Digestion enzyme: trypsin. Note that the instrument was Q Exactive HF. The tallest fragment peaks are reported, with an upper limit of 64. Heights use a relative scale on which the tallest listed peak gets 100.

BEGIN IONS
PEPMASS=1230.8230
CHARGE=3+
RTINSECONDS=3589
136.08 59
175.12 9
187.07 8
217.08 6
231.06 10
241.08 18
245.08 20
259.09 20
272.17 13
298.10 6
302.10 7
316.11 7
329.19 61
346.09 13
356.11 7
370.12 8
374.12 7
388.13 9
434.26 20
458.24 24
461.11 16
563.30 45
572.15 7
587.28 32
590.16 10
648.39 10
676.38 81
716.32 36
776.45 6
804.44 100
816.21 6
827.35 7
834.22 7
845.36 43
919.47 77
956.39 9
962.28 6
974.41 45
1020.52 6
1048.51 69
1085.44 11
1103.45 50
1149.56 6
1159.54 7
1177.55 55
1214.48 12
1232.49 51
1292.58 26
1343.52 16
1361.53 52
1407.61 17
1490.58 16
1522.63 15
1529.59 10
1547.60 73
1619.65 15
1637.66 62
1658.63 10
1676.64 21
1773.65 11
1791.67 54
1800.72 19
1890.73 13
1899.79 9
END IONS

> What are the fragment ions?
175.12,y1 +R
272.17,y2 +P
329.19,y3 +G
458.24,y4 +E
587.28,y5 +E
716.32,y6 +E
845.36,y7 +E
974.41,y8 +E
1103.45,y9 +E
1232.49,y10 +E
1361.53,y11 +E
1490.58,y12 +E
1547.60,y13 +G
1676.64,y14 +E
1791.67,y15 +D
1890.73,y16 +V
434.26,b1 +[+304.2071]-E
563.30,b2 +E
676.38,b3 +I
804.44,b4 +Q
919.47,b5 +D
1048.51,b6 +E
1177.55,b7 +E
1292.58,b8 +D
1407.61,b9 +D
1522.63,b10 +D
1637.66,b11 +D
1800.72,b12 +Y
1899.79,b13 +V
827.35,y7-H2O
956.39,y8-H2O
1085.44,y9-H2O
1214.48,y10-H2O
1343.52,y11-H2O
1529.59,y13-H2O
1658.63,y14-H2O
1773.65,y15-H2O
1159.54,b7-H2O
1619.65,b11-H2O
648.39,a3
776.45,a4
1020.52,a6
1149.56,a7
187.07,int. EG
217.08,int. DE-CO
231.06,int. DD
241.08,int. EE-H2O
245.08,int. DE
259.09,int. EE
298.10,int. EGE-H2O
302.10,int. DEG
316.11,int. EGE
346.09,int. DDD
356.11,int. DEE-H2O
370.12,int. EEE-H2O
374.12,int. DEE
388.13,int. EEE
461.11,int. DDDD
136.08,Imm-Y

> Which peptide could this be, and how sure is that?
[+304.2071]-EEIQDEEDDDDYVDEGEEEEEEEEEGPR
Confidence: firm
Next best: -

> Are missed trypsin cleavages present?
No.

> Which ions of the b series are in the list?
b1, b2, b3, b4, b5, b6, b7, b8, b9, b10, b11, b12 and b13.

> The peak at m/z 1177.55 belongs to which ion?
The ion observed at m/z 1177.55 is b7. It represents the first 7 residues (EEIQDEE), charge 1+.